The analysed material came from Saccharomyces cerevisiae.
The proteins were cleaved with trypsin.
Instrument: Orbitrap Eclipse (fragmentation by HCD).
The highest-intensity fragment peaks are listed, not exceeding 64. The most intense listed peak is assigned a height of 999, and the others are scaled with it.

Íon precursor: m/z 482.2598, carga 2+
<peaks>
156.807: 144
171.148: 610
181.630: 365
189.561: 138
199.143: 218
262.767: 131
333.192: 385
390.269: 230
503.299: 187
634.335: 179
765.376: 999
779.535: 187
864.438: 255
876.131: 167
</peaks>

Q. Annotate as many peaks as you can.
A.
mz,ion
171.148,a2
199.143,b2
333.192,y2
503.299,y4
634.335,y5
765.376,y6
864.438,y7

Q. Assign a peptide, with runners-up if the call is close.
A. {"VVMMAVWK": "confident, 99%"}

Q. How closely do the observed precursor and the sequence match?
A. The mass error is -3.2 ppm, as the calculated m/z is 482.2614.

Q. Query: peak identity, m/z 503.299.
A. m/z 503.299 corresponds to y4, i.e. the last 4 residues (AVWK), charge 1+.